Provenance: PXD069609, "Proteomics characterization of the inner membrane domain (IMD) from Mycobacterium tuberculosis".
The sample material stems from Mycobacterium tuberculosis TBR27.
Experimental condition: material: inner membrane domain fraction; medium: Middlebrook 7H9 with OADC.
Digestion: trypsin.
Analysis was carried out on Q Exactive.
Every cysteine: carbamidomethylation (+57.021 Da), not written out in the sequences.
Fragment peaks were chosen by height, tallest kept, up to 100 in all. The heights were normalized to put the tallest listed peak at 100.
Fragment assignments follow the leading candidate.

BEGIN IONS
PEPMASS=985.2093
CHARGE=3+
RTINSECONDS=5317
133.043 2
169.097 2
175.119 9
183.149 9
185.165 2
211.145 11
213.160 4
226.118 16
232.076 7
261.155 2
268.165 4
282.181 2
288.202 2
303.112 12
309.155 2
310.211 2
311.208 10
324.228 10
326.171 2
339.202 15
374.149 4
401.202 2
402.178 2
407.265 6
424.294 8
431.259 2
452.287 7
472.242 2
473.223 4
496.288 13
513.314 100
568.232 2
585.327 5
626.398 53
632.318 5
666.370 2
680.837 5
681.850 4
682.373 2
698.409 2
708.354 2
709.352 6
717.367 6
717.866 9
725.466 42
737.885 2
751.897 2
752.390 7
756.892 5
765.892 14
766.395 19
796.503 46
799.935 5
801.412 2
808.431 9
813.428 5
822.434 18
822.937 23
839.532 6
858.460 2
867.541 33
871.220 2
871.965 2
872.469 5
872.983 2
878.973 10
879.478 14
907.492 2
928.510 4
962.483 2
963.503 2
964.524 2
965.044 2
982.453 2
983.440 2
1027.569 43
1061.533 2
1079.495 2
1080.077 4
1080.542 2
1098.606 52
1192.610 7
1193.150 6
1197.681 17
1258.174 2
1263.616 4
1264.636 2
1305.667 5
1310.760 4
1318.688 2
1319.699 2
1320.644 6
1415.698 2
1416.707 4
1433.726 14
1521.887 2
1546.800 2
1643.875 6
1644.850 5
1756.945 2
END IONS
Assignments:
  513.314 y4
  626.398 y5
  1098.606 y10
  796.503 y7
  1027.569 y9
  725.466 y6
  867.541 y8
  822.937 b16^2 M+1
  766.395 b15^2 M+1
  822.434 b16^2
  1197.681 y11
  226.118 internal-PQ
  339.202 b4
  765.892 b15^2
  879.478 b17^2 M+1
  1433.726 b14
  496.288 y4-NH3
  303.112 internal-ACA
  211.145 internal-PL
  324.228 internal-PLL
  311.208 a4
  878.973 b17^2
  175.119 y1
  183.149 internal-PL-CO
  717.866 b14^2 M+1
  424.294 a5
  232.076 internal-AC
  452.287 b5
  717.367 b14^2
  1643.875 b16
  813.428 b16-H2O^2
  756.892 b15-H2O^2
  374.149 internal-ACAA
  1080.077 y20^2
  213.160 internal-LV
  1310.760 y12
  928.510 b18^2
  268.165 b3
  169.097 internal-PA
  402.178 internal-VACA
  682.373 b7
  1319.699 b13 M+1
  288.202 y2
  185.165 internal-LV-CO
  708.354 b14-H2O^2
  1318.688 b13
  133.043 C(cam) immonium
  310.211 internal-VLP
  326.171 internal-DPL
  1756.945 b17
  282.181 internal-PAI
Best match: LGPAITELATHVDDPLLVACAAVLPQLR
Match confidence: almost certain, 99%
PTMs: only the fixed ones
Molecular formula: C132H221N35O39S
Mass error: -1.6 ppm
Bonds covered: 19 of 27
Observed mass: 2952.606 Da
Order not fixed by the main ion series: L1-P3, T6-E7, A9-D13, P25-Q26